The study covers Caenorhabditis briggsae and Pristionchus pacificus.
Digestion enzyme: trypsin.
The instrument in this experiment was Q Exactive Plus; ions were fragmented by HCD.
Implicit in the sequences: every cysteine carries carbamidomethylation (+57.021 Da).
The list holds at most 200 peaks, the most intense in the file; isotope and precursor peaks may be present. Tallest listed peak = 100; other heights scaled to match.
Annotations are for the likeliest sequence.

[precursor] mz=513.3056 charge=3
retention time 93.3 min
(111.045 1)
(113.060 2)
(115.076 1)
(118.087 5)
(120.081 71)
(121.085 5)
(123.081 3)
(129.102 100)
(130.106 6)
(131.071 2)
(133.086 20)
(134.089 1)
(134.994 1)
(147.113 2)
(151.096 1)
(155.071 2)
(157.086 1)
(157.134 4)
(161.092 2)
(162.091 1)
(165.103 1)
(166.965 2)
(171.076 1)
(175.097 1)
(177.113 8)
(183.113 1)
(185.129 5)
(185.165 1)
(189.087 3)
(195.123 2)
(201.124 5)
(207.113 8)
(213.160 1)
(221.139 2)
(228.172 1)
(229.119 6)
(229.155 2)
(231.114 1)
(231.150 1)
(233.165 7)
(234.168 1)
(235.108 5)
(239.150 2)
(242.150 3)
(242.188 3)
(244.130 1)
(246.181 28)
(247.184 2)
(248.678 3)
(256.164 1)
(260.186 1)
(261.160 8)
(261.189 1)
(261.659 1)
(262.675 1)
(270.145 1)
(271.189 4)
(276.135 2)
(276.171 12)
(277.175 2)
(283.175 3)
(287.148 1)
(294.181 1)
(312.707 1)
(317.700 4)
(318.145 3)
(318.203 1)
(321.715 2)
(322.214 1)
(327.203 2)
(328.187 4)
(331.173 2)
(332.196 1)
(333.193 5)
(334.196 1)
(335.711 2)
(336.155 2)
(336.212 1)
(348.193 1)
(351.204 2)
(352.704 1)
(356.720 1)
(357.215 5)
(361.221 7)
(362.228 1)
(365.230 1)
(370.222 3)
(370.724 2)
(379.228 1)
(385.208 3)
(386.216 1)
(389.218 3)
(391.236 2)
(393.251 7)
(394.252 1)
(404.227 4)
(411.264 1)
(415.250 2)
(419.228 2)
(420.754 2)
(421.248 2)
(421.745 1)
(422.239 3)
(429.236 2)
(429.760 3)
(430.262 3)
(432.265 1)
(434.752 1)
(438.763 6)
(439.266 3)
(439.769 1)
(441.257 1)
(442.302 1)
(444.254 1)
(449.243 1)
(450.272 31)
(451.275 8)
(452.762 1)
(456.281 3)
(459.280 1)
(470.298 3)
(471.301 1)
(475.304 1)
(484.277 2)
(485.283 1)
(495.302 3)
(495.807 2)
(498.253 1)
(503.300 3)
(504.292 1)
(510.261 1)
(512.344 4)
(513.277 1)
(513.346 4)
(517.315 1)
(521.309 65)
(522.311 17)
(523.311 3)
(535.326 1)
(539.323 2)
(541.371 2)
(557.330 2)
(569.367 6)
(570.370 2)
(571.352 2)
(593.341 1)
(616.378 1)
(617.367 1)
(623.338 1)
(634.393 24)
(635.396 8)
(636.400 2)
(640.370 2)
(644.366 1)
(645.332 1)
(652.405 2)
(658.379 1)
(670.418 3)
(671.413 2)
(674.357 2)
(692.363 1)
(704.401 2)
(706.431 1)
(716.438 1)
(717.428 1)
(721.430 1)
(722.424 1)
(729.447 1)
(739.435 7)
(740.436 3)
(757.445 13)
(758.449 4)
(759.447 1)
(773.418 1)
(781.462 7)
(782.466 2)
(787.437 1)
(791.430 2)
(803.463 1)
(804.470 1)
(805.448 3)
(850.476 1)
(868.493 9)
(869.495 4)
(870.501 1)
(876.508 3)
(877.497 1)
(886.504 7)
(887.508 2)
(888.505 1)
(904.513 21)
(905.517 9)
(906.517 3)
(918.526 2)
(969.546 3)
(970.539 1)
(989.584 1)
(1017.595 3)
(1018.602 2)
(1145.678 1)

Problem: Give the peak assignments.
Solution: 118.087 [y1 +V], 246.181 [y2 +K], 393.251 [y3 +F], 450.272 [y4 +G], 521.309 [y5 +A], 261.160 [y5++], 634.393 [y6 +L], 317.700 [y6++], 781.462 [y7 +F], 391.236 [y7++], 868.493 [y8 +S], 434.752 [y8++], 969.546 [y9 +T], 242.188 [b2 +LK], 357.215 [b3 +D], 470.298 [b4 +L], 569.367 [b5 +V], 670.418 [b6 +T], 335.711 [b6++], 757.445 [b7 +S], 379.228 [b7++], 904.513 [b8 +F], 452.762 [b8++], 1017.595 [b9 +L], 228.172 [y2-H2O], 229.155 [y2-NH3], 617.367 [y6-NH3], 850.476 [y8-H2O], 704.401 [y13-NH3++], 652.405 [b6-H2O], 739.435 [b7-H2O], 370.222 [b7-H2O++], 886.504 [b8-H2O], 442.302 [a4], 541.371 [a5], 729.447 [a7], 157.134 [int(LA-CO)], 161.092 [int(TS-CO)], 171.076 [int(TS-H2O)], 183.113 [int(VT-H2O)], 185.129 [int(LA)], 185.165 [int(LV-CO)], 189.087 [int(TS)], 201.124 [int(VT)], 207.113 [int(SF-CO)], 213.160 [int(LV)], 229.119 [int(DL)], 235.108 [int(SF)], 242.150 [int(LAG)], 244.130 [int(KD)], 276.135 [int(AGF)], 276.171 [int(FK)], 318.145 [int(TSF-H2O)], 328.187 [int(DLV)], 332.196 [int(FLA)], 333.193 [int(GFK)], 336.155 [int(TSF)], 348.193 [int(SFL)], 389.218 [int(FLAG)], 404.227 [int(AGFK)], 419.228 [int(SFLA)], 429.236 [int(DLVT)], 449.243 [int(TSFL)], 456.281 [int(KDLV)], 120.081 [imm F], 121.085 [imm F isotope], 247.184 [y2 isotope], 261.659 [y5++ isotope], 277.175 [int(FK) isotope], 318.203 [y6++ isotope], 334.196 [int(GFK) isotope], 336.212 [b6++ isotope], 370.724 [b7-H2O++ isotope], 394.252 [y3 isotope], 451.275 [y4 isotope], 471.301 [b4 isotope], 522.311 [y5 isotope], 523.311 [y5 2nd isotope], 570.370 [b5 isotope], 635.396 [y6 isotope], 636.400 [y6 2nd isotope], 740.436 [b7-H2O isotope], 758.449 [b7 isotope], 759.447 [b7 2nd isotope], 782.466 [y7 isotope], 869.495 [y8 isotope], 870.501 [y8 2nd isotope], 887.508 [b8-H2O isotope], 888.505 [b8-H2O 2nd isotope], 905.517 [b8 isotope], 906.517 [b8 2nd isotope], 1018.602 [b9 isotope]

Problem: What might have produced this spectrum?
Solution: LKDLVTSFLAGFKV [98%]

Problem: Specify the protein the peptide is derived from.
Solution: ATP synthase subunit alpha, mitochondrial (WBGene00281648, A0A2A6BWC8, Pristionchus pacificus), residues 1241 to 1254 (not unique: other genes encoding it, 1).

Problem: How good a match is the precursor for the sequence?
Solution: With a calculated m/z of 513.3045, the error comes to +2.2 ppm.

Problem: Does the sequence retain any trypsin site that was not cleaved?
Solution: Missed after K2 and K13; count 2.

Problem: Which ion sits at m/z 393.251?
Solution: The peak at m/z 393.251 is the ion y3, which here means the last 3 residues (FKV), charge 1+.